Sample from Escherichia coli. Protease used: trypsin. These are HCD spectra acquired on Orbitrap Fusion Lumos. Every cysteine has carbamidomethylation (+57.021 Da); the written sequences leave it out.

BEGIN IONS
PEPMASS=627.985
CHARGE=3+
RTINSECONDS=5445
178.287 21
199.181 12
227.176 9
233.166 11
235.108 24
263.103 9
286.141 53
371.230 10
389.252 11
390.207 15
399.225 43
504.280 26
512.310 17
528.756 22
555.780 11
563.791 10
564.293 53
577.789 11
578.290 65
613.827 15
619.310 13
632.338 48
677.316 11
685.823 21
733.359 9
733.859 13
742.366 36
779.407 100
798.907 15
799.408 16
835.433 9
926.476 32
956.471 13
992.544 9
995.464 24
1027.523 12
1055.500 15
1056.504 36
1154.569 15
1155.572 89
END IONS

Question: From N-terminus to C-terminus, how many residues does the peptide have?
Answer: It has 17 residues.

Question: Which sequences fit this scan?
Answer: GDIIIDGGNTFFQDTIR
P(correct): 0.99
Other contenders: -

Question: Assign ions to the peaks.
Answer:
m/z 389.25: y3+
m/z 504.28: y4+
m/z 632.34: y5+
m/z 779.41: y6+
m/z 390.21: y6++
m/z 926.48: y7+
m/z 1027.52: y8+
m/z 685.82: y12++
m/z 742.37: y13++
m/z 798.91: y14++
m/z 286.14: b3+
m/z 399.23: b4+
m/z 512.31: b5+
m/z 956.47: b10+
m/z 619.31: y11-H2O++
m/z 677.32: y12-NH3++
m/z 733.36: y13-H2O++
m/z 733.86: y13-NH3++
m/z 371.23: a4+
m/z 199.18: internal II-CO
m/z 227.18: internal II
m/z 799.41: y14++ M+1